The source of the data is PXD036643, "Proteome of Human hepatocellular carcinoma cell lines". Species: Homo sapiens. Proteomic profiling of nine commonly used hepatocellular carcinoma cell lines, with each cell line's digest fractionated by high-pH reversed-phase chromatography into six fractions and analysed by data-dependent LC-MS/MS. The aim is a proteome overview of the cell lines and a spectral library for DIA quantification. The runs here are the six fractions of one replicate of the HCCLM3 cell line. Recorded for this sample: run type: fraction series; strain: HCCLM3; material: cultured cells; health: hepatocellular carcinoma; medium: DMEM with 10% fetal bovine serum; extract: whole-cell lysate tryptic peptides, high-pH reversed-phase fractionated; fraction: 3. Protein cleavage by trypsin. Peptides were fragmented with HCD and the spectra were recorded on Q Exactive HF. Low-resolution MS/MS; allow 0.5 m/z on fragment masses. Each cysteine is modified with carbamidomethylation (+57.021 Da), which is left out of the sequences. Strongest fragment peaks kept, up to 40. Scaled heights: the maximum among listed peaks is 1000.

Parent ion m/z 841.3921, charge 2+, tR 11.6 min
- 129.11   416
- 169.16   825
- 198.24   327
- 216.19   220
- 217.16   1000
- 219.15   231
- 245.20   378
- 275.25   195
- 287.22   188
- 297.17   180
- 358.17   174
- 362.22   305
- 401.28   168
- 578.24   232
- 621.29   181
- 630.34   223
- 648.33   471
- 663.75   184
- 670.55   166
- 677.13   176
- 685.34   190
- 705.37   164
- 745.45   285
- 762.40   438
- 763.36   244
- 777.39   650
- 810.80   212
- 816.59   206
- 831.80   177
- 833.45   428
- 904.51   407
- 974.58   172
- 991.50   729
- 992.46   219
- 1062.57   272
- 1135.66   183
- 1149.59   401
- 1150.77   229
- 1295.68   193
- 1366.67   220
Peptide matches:
#1 IMSSNSASAANGNDSKK: 0.99
PTMs: none
Calculated mass: 1680.7737 Da
Bonds covered: 10 of 16
Protein match: Polypyrimidine tract-binding protein 1 (PTBP1, P26599)
Position in protein: 30-46
Specificity: one end was not made by the enzyme
Stretches of unproven order: I1-M2, S3-N5, G12-D14
Assigned peaks: y(1)-H2O 129.11 | a(2) 217.16 | b(2) 245.20 | y(2) 275.25 | y(3) 362.22 | b(4)-H2O 401.28 | y(6)-H2O 630.34 | y(6) 648.33 | y(7)-NH3 745.45 | y(7) 762.40 | y(7)+i 763.36 | y(8) 833.45 | y(9) 904.51 | y(10)-NH3 974.58 | y(10) 991.50 | y(10)+i 992.46 | y(11) 1062.57 | y(12) 1149.59 | y(12)+i 1150.77